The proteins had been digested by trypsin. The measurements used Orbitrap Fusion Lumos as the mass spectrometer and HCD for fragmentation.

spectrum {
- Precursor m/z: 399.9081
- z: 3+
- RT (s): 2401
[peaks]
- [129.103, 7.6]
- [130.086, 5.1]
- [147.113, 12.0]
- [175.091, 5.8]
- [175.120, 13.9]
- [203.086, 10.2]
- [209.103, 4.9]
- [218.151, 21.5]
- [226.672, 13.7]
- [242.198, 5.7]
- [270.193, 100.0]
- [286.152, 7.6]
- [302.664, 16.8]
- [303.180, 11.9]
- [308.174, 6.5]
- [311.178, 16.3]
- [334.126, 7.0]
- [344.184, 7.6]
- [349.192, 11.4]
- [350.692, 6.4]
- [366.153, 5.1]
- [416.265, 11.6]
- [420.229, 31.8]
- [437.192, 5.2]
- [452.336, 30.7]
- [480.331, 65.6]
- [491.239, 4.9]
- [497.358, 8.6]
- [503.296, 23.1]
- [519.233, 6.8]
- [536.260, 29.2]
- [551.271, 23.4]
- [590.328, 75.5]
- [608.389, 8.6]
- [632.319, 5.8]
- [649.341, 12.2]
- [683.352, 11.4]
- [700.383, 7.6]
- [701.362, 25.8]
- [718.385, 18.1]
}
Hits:
  RIPIQSSLQR [99%]
PTMs: none
Molecular formula: C51H92N18O15
Error: +2.9 ppm
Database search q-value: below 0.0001
Measured neutral mass: 1196.702 Da
Stretches of unproven order: R1-I2, P3-I4
Marked peaks: y1 (175.120), a2 (242.198), b2 (270.193), y2-17 (286.152), y2 (303.180), y6-18^2+ (350.692), y3 (416.265), a4 (452.336), b4 (480.331), y4 (503.296), y5 (590.328), b5 (608.389), y6-18 (700.383), y6-17 (701.362), y6 (718.385)
Looks chimeric with: VAHNNLMAMAK, 3+, precursor 400.54. Ions: y1 (147.113), y2 (218.151), b3 (308.174), y3 (349.192), y4 (420.229), b5 (536.260), y5 (551.271), b6 (649.341)